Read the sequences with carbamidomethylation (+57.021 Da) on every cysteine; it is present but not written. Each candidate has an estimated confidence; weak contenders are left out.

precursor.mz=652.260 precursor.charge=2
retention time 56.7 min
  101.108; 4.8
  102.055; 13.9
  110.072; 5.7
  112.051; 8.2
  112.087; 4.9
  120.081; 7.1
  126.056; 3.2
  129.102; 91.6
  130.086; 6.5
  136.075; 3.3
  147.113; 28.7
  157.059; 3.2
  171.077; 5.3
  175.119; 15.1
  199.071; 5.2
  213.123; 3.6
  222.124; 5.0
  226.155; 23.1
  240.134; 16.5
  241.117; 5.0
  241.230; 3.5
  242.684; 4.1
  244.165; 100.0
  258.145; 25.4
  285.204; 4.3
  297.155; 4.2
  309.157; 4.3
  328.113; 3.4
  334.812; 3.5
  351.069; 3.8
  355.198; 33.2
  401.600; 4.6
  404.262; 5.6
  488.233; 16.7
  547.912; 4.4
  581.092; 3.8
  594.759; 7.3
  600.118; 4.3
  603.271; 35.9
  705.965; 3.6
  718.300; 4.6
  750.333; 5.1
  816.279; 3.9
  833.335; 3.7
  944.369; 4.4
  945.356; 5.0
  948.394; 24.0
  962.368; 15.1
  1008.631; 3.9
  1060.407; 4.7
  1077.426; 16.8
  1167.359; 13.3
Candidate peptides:
1. KES(ph)EFDDEPK - 99%
Modifications: phosphorylation on S3; Formula: C52H79N12O25P; Calculated monoisotopic mass: 1302.5017 Da; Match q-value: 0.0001; From protein: Thyroid hormone receptor-associated protein 3 (THRAP3, Q9Y2W1); Residues: 442-451; Order not fixed by the main ion series: K1-E2, S3-E4, D7-E8
Explained peaks: a1 at 101.108, imm E at 102.055, imm F at 120.081, y1-18 at 129.102, y1-17 at 130.086, y1 at 147.113, y2-18 at 226.155, b2-18 at 240.134, b2-17 at 241.117, y2 at 244.165, b2 at 258.145, y3-18 at 355.198, y4 at 488.233, y5 at 603.271, b6-98 at 718.300, y6 at 750.333, b6 at 816.279, b7-98 at 833.335, y8-98 at 948.394, b8-98 at 962.368, y9-98 at 1077.426

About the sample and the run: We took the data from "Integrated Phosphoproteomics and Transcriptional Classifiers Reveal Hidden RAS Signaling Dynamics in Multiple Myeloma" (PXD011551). The sample under study is from Homo sapiens. Sample details: health: multiple myeloma; strain: AMO-1; extract: phosphopeptide enrichment (Fe3+-IMAC). The protease used was trypsin. Spectra were acquired by HCD fragmentation; the instrument was Q Exactive Plus.